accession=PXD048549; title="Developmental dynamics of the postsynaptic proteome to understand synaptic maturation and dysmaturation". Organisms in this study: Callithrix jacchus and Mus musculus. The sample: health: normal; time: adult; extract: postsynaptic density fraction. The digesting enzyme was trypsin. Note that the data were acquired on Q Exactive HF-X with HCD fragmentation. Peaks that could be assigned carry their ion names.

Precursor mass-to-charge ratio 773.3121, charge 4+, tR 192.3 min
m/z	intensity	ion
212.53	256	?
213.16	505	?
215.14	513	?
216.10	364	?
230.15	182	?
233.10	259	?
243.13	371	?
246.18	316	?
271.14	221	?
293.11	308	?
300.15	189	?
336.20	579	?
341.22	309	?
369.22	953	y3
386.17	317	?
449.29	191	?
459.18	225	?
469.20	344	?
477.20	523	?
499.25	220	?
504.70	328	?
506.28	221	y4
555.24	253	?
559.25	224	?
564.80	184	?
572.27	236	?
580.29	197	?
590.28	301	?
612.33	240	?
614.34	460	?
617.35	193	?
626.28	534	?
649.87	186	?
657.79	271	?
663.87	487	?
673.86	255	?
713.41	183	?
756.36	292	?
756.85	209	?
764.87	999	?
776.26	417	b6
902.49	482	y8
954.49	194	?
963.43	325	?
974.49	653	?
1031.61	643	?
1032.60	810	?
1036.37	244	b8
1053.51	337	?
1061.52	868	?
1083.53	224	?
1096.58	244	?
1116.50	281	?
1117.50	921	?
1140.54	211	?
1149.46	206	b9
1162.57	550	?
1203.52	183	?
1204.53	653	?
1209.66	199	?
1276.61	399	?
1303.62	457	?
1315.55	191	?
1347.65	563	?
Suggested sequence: FC(cm)SHENPYLC(cm)SNEC(cm)DASNPDLAHPPR
ID confidence: weak, 60%
Other possibilities: none